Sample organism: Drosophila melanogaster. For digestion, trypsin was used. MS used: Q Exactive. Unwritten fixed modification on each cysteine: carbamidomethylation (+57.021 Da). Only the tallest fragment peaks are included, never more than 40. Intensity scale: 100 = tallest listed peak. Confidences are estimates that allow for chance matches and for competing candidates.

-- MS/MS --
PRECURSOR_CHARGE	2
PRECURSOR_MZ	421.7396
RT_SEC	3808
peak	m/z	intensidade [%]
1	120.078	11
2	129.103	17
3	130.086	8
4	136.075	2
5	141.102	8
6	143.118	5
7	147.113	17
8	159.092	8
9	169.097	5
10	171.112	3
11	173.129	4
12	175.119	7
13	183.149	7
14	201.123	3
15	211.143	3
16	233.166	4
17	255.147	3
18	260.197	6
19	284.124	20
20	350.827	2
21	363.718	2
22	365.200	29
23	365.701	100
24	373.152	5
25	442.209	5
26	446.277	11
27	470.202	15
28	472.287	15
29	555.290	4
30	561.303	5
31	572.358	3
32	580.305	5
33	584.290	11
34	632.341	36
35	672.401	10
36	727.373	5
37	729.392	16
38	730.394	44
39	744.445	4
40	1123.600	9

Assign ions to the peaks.
147.113 -> y1, 260.197 -> y2, 446.277 -> y3, 561.303 -> y4, 632.341 -> y5, 729.392 -> y6, 365.200 -> y6^2, 211.143 -> b2, 129.103 -> y1-18, 130.086 -> y1-17, 183.149 -> a2, 284.124 -> PAD internal, 373.152 -> ADW internal, 470.202 -> PADW internal, 159.092 -> immonium W

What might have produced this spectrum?
* LPADWLK | fairly high, 90%

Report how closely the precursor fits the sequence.
The calculated value is m/z 421.7422, and the resulting error is -6.1 ppm.

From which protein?
Dynein, axonemal, heavy chain 3, isoform D (Dnah3, Q9VZ77), residues 4183 to 4189.